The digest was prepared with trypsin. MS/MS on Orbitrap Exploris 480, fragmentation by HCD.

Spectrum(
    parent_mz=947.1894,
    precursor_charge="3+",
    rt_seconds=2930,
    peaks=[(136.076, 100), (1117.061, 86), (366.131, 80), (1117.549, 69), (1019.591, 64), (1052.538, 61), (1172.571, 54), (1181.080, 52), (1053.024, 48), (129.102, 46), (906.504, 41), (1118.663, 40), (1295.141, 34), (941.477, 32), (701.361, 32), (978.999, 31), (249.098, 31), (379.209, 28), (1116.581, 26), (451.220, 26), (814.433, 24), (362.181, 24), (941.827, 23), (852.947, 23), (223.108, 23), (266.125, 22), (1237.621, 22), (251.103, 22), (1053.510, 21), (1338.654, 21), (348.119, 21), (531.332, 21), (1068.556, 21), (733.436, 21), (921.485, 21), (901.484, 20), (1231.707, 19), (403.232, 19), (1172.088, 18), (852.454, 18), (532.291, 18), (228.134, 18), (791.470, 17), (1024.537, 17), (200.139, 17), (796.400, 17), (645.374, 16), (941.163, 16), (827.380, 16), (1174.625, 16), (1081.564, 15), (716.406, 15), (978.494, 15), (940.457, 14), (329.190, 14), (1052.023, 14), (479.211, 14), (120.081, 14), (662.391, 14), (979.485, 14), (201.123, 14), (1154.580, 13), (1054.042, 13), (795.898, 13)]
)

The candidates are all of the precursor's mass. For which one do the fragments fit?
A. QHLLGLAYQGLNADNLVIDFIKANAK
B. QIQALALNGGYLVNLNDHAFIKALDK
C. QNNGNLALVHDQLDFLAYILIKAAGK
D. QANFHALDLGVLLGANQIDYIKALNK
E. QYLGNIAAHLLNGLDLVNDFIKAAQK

Answer: A

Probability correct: 0.99
Peak labels: Imm-Y = 136.076; y9 = 1019.591; y1-H2O = 129.102; y8 = 906.504; y10 = 1118.663; b2-NH3 = 249.098; b3 = 379.209; y15-H2O++ = 814.433; b3-NH3 = 362.181; b16-NH3++ = 852.947; b2 = 266.125; y5 = 531.332; b7 = 733.436; y4 = 403.232; b16-H2O++ = 852.454; b5-NH3 = 532.291; y7 = 791.470; b9 = 1024.537; y2-H2O = 200.139; b15-NH3++ = 796.400; b6-NH3 = 645.374; y22++ = 1174.625; b10 = 1081.564; b7-NH3 = 716.406; Imm-F = 120.081; b6 = 662.391; y2-NH3 = 201.123; y19++ = 1054.042; b15-H2O++ = 795.898
Another precursor seems to contribute: YSDLQEFDVDWMIKKLFSEESTK (3+), giving b2 = 251.103; b3 = 366.131; b4 = 479.211; y7 = 827.380; y8 = 940.457; y9 = 1068.556